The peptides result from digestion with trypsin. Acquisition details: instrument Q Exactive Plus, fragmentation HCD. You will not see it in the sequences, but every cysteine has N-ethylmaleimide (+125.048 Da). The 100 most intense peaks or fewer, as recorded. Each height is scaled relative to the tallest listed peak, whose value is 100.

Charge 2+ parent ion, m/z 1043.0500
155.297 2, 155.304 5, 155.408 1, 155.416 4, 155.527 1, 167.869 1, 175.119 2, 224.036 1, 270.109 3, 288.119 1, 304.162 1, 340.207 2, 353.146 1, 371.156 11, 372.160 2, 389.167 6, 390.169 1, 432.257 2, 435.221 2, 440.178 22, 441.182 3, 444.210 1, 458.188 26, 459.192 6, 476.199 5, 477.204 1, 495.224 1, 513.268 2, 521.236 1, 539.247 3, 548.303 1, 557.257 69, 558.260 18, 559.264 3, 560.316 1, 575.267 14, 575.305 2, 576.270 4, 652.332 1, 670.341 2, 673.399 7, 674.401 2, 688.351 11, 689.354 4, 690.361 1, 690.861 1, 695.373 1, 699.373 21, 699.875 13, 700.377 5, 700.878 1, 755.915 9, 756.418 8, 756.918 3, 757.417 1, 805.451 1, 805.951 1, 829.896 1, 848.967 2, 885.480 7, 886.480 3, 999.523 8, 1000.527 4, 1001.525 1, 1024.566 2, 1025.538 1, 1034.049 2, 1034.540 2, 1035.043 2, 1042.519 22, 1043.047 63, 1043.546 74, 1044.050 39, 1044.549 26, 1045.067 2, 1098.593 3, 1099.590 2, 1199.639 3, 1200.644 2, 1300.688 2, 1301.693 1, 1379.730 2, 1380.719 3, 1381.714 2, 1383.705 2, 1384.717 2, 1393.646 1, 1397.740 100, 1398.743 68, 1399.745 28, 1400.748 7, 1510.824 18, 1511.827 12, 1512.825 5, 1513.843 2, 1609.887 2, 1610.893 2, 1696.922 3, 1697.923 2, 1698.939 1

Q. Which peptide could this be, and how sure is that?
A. [+42.0106]-ASSTSVIPTTVNPDLQKER
Confidence: 0.99
Runners-up: none

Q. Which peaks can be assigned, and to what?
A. 175.12 = y1; 270.11 = b3-H2O; 288.12 = b3; 304.16 = y2; 371.16 = b4-H2O; 372.16 = b4-H2O 13C; 389.17 = b4; 390.17 = b4 13C; 432.26 = y3; 458.19 = b5-H2O; 459.19 = b5-H2O 13C; 476.20 = b5; 477.20 = b5 13C; 513.27 = int(PTTVN); 557.26 = b6-H2O; 558.26 = b6-H2O 13C; 559.26 = b6-H2O 13C2; 560.32 = y4; 575.27 = b6; 576.27 = b6 13C; 670.34 = b7-H2O; 673.40 = y5; 674.40 = y5 13C; 688.35 = b7; 689.35 = b7 13C; 690.36 = b7 13C2; 699.37 = y12^2; 699.88 = y12^2 13C; 700.38 = y12^2 13C2; 700.88 = y12^2 13C3; 755.92 = y13^2; 756.42 = y13^2 13C; 756.92 = y13^2 13C2; 757.42 = y13^2 13C3; 805.45 = y14^2; 805.95 = y14^2 13C; 848.97 = y15^2; 885.48 = y7; 886.48 = y7 13C; 999.52 = y8; 1000.53 = y8 13C; 1001.53 = y8 13C2; 1034.05 = parent-H2O^2; 1043.05 = parent^2; 1043.55 = parent^2 13C; 1044.05 = parent^2 13C2; 1044.55 = parent^2 13C3; 1098.59 = y9; 1099.59 = y9 13C; 1199.64 = y10; 1200.64 = y10 13C; 1300.69 = y11; 1301.69 = y11 13C; 1379.73 = y12-H2O; 1380.72 = y12-NH3; 1381.71 = y12-NH3 13C; 1397.74 = y12; 1398.74 = y12 13C; 1399.75 = y12 13C2; 1400.75 = y12 13C3; 1510.82 = y13; 1511.83 = y13 13C; 1512.83 = y13 13C2; 1609.89 = y14; 1610.89 = y14 13C; 1696.92 = y15; 1697.92 = y15 13C; 1698.94 = y15 13C2

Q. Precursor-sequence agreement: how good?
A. The error is +5.0 ppm relative to the theoretical m/z of 1043.0448.

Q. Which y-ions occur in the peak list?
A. y1, y2, y3, y4, y5, y7, y8, y9, y10, y11, y12, y13, y14 and y15.

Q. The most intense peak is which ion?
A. At m/z 1397.740 the ion is y12, which denotes the last 12 residues (PTTVNPDLQKER), charge 1+.